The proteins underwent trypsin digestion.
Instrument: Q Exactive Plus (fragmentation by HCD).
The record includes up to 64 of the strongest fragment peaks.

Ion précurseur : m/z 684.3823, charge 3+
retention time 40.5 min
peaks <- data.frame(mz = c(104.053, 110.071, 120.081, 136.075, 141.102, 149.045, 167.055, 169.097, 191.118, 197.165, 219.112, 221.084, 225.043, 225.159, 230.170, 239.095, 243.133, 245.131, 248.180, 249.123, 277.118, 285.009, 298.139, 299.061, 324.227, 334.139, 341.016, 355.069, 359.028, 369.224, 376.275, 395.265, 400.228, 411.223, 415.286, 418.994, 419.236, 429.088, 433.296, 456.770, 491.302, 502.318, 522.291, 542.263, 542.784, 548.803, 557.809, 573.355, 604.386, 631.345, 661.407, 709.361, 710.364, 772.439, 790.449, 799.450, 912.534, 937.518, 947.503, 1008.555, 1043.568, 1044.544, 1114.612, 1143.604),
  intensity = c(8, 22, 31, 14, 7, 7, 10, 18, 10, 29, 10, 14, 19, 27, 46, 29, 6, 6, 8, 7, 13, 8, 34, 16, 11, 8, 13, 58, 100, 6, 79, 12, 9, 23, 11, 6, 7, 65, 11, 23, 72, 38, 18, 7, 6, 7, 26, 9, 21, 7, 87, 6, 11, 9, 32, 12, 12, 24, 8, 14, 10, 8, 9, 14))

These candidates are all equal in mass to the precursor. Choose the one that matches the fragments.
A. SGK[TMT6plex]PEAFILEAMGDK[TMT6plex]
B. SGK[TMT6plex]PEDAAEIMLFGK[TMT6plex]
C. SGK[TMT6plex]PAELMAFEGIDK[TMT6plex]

Candidate C, SGK[TMT6plex]PAELMAFEGIDK[TMT6plex]. Matched b and y ions: 5 for A, 3 for B and 17 for C.

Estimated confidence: 99%
Peak annotations: 104.05 [imm. M] | 120.08 [imm. F] | 141.10 [internal PA-CO] | 169.10 [internal PA] | 191.12 [internal AF-CO] | 219.11 [internal AF] | 230.17 [cleaved tag] | 243.13 [internal EL] | 245.13 [internal LM] | 249.12 [internal FE-CO] | 277.12 [internal FE] | 298.14 [internal PAE] | 334.14 [internal FEG] | 376.28 [y1] | 400.23 [b6++] | 411.22 [internal PAEL] | 415.29 [internal GK[TMT6plex]] | 456.77 [b7++] | 491.30 [y2] | 502.32 [b3] | 522.29 [b8++] | 542.26 [internal PAELM] | 548.80 [b9-H2O++] | 557.81 [b9++] | 604.39 [y3] | 631.35 [b10++] | 661.41 [y4] | 772.44 [y5-H2O] | 790.45 [y5] | 799.45 [b6] | 912.53 [b7] | 937.52 [y6] | 1008.56 [y7] | 1043.57 [b8] | 1114.61 [b9]